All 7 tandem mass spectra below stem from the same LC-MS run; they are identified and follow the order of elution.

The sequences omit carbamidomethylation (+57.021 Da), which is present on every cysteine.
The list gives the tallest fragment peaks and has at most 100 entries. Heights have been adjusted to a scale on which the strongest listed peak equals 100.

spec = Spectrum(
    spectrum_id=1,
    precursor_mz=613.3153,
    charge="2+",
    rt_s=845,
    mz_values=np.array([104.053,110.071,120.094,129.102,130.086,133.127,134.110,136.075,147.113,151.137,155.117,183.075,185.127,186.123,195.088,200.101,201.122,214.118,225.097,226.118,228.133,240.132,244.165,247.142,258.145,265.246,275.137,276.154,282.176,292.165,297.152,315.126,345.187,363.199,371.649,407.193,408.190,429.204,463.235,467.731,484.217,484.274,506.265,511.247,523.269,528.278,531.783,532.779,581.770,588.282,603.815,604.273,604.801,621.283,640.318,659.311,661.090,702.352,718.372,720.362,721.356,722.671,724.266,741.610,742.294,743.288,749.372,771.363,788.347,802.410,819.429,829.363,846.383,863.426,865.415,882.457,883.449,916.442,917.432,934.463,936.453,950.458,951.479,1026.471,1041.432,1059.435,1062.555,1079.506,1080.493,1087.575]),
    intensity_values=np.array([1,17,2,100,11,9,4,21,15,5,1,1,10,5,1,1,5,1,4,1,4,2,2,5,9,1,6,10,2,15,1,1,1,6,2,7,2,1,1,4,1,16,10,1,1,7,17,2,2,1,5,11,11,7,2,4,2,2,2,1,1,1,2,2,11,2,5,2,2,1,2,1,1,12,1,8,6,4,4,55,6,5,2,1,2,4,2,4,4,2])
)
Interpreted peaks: y1 (147.113), y2 (276.154), y3 (407.193), y4 (506.265), y5 (621.283), y6 (749.372), y7 (863.426), y8 (934.463), y8^2 (467.731), y9 (1062.555), y9^2 (531.783), b2 (292.165), b3 (363.199), b6 (720.362), b7 (819.429), b8 (950.458), b9 (1079.506), y1-H2O (129.102), y1-NH3 (130.086), y2-H2O (258.145), y5-NH3 (604.273), y7-NH3 (846.383), y8-H2O (916.442), y8-NH3 (917.432), y9-NH3^2 (523.269), b2-NH3 (275.137), b3-H2O (345.187), b6-H2O (702.352), b7-NH3 (802.410), prec-NH3^2 (604.801), internal ANKD (429.204), immonium M (104.053), immonium Y (136.075)
Peptide call: YKANKDVMEK
Certainty: confident, 99%
Chemical formula: C53H88N14O17S
Error: -1.0 ppm
Cleavages seen: 9 of 9
Protein: Hepatoma-derived growth factor-related protein 2 (HDGFL2, Q7Z4V5)

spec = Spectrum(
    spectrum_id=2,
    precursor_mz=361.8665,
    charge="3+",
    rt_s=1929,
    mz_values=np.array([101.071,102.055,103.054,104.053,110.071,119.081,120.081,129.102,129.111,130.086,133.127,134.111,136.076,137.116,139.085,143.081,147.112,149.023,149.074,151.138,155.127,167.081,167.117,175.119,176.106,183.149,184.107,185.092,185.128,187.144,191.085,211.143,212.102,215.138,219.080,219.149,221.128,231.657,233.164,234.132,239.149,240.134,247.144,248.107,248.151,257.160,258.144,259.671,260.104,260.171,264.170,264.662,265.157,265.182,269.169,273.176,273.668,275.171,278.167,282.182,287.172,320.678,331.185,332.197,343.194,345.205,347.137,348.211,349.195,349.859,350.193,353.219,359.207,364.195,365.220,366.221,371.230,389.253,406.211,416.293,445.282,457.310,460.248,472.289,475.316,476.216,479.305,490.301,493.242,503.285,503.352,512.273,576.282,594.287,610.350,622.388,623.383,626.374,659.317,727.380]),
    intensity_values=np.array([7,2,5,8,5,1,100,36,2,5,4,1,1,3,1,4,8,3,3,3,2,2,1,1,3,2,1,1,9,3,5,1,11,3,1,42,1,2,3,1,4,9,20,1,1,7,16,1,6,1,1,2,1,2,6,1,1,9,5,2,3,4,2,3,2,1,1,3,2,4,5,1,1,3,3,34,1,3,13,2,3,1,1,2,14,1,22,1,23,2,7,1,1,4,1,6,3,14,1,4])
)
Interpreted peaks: y1 (147.112), y2 (275.171), y3 (406.211), y4 (493.242), y5 (594.287), b3 (389.253), b4 (490.301), y1-H2O (129.102), y1-NH3 (130.086), y2-H2O (257.160), y2-NH3 (258.144), y4-NH3 (476.216), y5-H2O (576.282), y8-NH3^2 (460.248), b4-H2O (472.289), b5-H2O^2 (287.172), internal SMQ (347.137), immonium Q (101.071), immonium M (104.053), immonium F (120.081)
Peptide call: FKITTSMQK
Certainty: confident, 99%
Chemical formula: C48H82N12O14S
Error: -1.6 ppm
Cleavages seen: 6 of 8
Protein: Cullin-2 (CUL2, Q13617)

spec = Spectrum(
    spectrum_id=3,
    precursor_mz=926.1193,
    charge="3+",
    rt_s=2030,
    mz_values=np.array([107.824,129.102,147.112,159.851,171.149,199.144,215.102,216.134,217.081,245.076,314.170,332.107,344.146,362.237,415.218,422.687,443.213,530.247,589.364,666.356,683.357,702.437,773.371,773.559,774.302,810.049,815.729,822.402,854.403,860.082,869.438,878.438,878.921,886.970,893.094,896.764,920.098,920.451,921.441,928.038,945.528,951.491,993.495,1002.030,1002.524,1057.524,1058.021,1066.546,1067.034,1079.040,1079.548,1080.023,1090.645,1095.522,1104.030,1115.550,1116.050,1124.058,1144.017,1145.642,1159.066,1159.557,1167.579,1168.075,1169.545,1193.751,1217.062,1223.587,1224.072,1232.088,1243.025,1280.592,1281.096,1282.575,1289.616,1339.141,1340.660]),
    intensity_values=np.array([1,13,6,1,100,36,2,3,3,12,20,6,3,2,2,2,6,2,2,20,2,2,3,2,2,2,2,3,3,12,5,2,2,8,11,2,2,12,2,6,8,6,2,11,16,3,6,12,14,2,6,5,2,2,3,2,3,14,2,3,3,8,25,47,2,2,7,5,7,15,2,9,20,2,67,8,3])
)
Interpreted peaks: y1 (147.112), y3 (362.237), y5 (589.364), y6 (702.437), y8 (945.528), y15^2 (886.970), y16^2 (951.491), y17^2 (1002.030), y18^2 (1066.546), y19^2 (1124.058), y20^2 (1167.579), y21^2 (1232.088), y22^2 (1289.616), y23^2 (1339.141), y23^3 (893.094), b2 (199.144), b3 (314.170), b4 (443.213), b5 (530.247), b7 (774.302), y1-H2O (129.102), y17-NH3^2 (993.495), y18-H2O^2 (1057.524), y18-NH3^2 (1058.021), y19-NH3^2 (1115.550), y20-NH3^2 (1159.066), y21-NH3^2 (1223.587), y22-H2O^2 (1280.592), y22-NH3^2 (1281.096), a2 (171.149), a4 (415.218), prec-NH3^3 (920.451), internal VD (215.102), internal SK (216.134), internal ES (217.081), internal DE (245.076), internal DES (332.107), internal VDE (344.146), y17^2 isotope (1002.524), y19-NH3^2 isotope (1116.050), y20^2 isotope (1168.075)
Peptide call: VVDESDETENQEEKAKENLNLSKK
Certainty: confident, 99%
Chemical formula: C114H190N32O48
Error: -1.8 ppm
Cleavages seen: 14 of 23
Protein: WD repeat and HMG-box DNA-binding protein 1 (WDHD1, O75717)

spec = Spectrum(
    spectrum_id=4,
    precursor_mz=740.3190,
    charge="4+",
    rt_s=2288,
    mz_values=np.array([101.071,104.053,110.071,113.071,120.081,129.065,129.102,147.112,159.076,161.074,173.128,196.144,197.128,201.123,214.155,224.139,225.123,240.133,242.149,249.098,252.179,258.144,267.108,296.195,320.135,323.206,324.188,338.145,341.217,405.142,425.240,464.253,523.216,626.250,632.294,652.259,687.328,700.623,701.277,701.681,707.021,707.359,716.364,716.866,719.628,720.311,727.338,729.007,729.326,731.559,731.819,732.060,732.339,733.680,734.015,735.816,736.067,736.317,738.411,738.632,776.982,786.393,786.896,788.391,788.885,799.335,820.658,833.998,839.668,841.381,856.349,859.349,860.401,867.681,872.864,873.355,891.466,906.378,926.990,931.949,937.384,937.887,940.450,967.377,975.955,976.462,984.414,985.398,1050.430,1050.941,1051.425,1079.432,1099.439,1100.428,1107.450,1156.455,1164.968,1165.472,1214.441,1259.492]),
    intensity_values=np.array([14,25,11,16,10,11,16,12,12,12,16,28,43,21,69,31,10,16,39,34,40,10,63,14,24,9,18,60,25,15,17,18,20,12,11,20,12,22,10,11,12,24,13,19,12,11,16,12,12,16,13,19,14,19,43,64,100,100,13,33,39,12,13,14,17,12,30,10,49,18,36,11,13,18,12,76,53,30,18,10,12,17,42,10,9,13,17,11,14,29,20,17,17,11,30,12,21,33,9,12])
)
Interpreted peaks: y1 (147.112), y4 (523.216), y5 (652.259), y6 (799.335), y7 (856.349), y8 (984.414), y9 (1099.439), y14^2 (872.864), y15^2 (937.384), y17^2 (1050.430), y17^3 (700.623), y18^3 (719.628), y19^2 (1107.450), y19^3 (738.632), y20^2 (1164.968), y20^3 (776.982), y21^3 (820.658), y22^3 (839.668), y23^3 (873.355), y24^3 (906.378), b2 (242.149), b3 (341.217), y1-H2O (129.102), y2-H2O (258.144), y8-NH3 (967.377), y20-NH3^2 (1156.455), b2-H2O (224.139), b2-NH3 (225.123), b3-H2O (323.206), b3-NH3 (324.188), b4-NH3 (425.240), b7-H2O (727.338), b9-H2O (841.381), a1 (101.071), a2 (214.155), prec-H2O^4 (735.816), prec-NH3^4 (736.067), internal TG (159.076), internal VT-CO (173.128), internal VT (201.123), internal TGMD (405.142), immonium M (104.053), immonium F (120.081), prec-NH3^4 isotope (736.317), y15^2 isotope (937.887), y20^2 isotope (1165.472)
Peptide call: QLVTGMDGGPEECKNKDDQGFESCEK
Certainty: confident, 99%
Chemical formula: C119H188N34O48S3
Error: -0.3 ppm
Cleavages seen: 17 of 25
Protein: Little elongation complex subunit 2 (ICE2, Q659A1)

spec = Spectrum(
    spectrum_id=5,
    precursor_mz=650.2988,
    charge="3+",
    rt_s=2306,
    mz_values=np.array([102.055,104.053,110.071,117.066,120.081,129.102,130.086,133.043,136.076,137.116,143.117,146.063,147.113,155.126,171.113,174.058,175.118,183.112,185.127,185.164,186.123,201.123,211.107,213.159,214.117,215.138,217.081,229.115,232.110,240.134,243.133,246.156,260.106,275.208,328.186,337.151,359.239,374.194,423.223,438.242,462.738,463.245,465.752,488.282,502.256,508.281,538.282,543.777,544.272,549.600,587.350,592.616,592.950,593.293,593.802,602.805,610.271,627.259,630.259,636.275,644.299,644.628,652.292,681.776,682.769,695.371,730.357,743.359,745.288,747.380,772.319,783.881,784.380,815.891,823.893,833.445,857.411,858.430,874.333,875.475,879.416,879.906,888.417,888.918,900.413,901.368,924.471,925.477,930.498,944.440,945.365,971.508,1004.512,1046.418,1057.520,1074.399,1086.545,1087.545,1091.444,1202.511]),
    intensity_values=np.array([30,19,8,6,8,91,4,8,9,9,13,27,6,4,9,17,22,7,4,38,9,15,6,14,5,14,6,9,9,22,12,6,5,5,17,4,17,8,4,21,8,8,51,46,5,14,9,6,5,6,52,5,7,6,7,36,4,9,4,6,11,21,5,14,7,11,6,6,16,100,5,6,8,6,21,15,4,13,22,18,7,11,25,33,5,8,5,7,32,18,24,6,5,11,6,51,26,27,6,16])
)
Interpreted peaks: y1 (175.118), y2 (246.156), y3 (359.239), y4 (488.282), y5 (587.350), y6 (747.380), y6^2 (374.194), y7 (875.475), y7^2 (438.242), y8 (1004.512), y9^2 (538.282), y10^2 (602.805), y14^2 (823.893), y14^3 (549.600), y15^2 (888.417), y15^3 (592.616), b1 (174.058), b5 (630.259), b6 (745.288), b7 (874.333), b8 (945.365), b9 (1074.399), b10 (1202.511), b11^2 (681.776), y6-NH3 (730.357), y10-H2O^2 (593.802), y15-H2O^2 (879.416), y15-NH3^2 (879.906), a1 (146.063), a9 (1046.418), prec-H2O^3 (644.299), prec-NH3^3 (644.628), internal IA (185.127), internal EI-CO (215.138), internal CV-CO (232.110), internal EI (243.133), internal CV (260.106), immonium E (102.055), immonium M (104.053), immonium C(cam) (133.043), y15^3 isotope (592.950), y15^2 isotope (888.918)
Peptide call: [Acetyl]-MEGNRDEAEKCVEIAR
Certainty: confident, 99%
Chemical formula: C77H129N25O30S2
Error: -1.7 ppm
Cleavages seen: 13 of 15
Protein: DnaJ homolog subfamily B member 14 (DNAJB14, Q8TBM8)

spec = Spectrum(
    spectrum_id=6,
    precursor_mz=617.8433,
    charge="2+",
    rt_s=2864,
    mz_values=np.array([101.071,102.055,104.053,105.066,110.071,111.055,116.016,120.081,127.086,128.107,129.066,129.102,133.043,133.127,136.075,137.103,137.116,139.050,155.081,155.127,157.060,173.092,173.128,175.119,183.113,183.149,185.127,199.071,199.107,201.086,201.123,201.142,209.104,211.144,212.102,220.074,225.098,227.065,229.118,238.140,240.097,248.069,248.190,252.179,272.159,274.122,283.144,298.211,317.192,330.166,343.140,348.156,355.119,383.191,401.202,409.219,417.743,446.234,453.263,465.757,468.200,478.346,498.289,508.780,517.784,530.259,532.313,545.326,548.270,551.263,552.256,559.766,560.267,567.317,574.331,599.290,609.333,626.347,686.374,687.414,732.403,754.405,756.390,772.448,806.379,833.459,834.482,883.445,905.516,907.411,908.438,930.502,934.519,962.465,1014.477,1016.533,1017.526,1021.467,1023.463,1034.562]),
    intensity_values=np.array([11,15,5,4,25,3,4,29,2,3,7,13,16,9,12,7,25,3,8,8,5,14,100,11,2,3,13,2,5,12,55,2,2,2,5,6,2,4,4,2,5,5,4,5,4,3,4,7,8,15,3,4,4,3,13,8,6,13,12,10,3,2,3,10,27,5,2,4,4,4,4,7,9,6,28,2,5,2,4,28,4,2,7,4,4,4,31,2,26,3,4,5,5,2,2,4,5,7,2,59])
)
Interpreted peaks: y1 (175.119), y3 (317.192), y4 (446.234), y5 (574.331), y6 (687.414), y7 (834.482), y7^2 (417.743), y8 (905.516), y8^2 (453.263), y9 (1034.562), y9^2 (517.784), y10^2 (567.317), b2 (201.123), b3 (330.166), b4 (401.202), b5 (548.270), y9-NH3 (1017.526), y9-H2O^2 (508.780), b2-H2O (183.113), b4-H2O (383.191), b5-H2O (530.259), a2 (173.128), prec-NH3^2 (609.333), internal EA-CO (173.092), internal EA (201.086), internal VE (229.118), internal EAF (348.156), immonium E (102.055), immonium F (120.081)
Peptide call: TVEAFLKEAAR
Certainty: confident, 99%
Chemical formula: C55H91N15O17
Error: +0.3 ppm
Cleavages seen: 9 of 10
Protein: Translation initiation factor eIF2B subunit beta (EIF2B2, P49770)

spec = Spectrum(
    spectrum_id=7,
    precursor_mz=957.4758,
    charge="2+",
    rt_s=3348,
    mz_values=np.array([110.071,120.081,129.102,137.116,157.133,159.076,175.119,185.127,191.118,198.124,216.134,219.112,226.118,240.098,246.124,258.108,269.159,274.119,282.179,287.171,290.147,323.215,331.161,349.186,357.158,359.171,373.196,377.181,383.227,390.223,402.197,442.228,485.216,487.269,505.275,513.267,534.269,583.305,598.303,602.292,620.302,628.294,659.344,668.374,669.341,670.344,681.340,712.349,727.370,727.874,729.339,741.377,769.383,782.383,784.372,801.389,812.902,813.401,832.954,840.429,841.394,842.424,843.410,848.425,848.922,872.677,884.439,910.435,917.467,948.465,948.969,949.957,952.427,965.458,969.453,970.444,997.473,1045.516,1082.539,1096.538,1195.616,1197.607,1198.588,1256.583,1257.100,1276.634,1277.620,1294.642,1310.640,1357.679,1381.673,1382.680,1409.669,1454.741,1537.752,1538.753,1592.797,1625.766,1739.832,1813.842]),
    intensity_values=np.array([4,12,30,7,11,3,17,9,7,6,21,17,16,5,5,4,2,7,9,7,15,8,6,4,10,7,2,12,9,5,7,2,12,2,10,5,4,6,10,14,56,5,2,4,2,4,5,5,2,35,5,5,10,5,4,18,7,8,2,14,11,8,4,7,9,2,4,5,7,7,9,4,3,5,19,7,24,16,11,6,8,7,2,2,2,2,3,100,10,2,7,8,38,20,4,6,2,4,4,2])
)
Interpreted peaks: y1 (175.119), y4 (534.269), y5 (681.340), y6 (782.383), y7 (910.435), y8 (997.473), y9 (1096.538), y11 (1294.642), y12 (1409.669), y13 (1537.752), y13^2 (769.383), y15^2 (848.425), b2 (219.112), b3 (290.147), b4 (377.181), b5 (505.275), b6 (620.302), b9 (917.467), b15^2 (812.902), b16 (1739.832), y11-H2O (1276.634), y11-NH3 (1277.620), b4-H2O (359.171), b5-H2O (487.269), b6-H2O (602.292), a2 (191.118), a4 (349.186), prec-H2O^2 (948.465), prec-NH3^2 (948.969), internal AS (159.076), internal SK-H2O (198.124), internal SK (216.134), internal ASK-H2O (269.159), internal ASK (287.171), internal SKD (331.161), internal ASKD (402.197), internal KDPT (442.228), internal PTVSQ (513.267), immonium F (120.081), b15^2 isotope (813.401), y15^2 isotope (848.922), y13 isotope (1538.753)
Peptide call: FAASKDPTVSQTFMLDR
Certainty: confident, 99%
Chemical formula: C84H132N22O27S
Error: +0.9 ppm
Cleavages seen: 13 of 16
Protein: General transcription factor 3C polypeptide 4 (GTF3C4, Q9UKN8)

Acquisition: Taxon: Homo sapiens. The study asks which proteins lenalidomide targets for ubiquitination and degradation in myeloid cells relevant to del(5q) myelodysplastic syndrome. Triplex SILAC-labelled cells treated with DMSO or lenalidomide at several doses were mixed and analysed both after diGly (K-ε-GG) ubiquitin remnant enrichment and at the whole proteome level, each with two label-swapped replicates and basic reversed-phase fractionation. Recorded for this sample: extract: whole proteome; method: triplex SILAC (light/medium/heavy), basic reversed-phase fractionation, Q Exactive; silac mix: light lenalidomide 1 uM, medium lenalidomide 10 uM, heavy DMSO; fraction: 09. Protease for the digest: trypsin. Method used for fragmentation: HCD.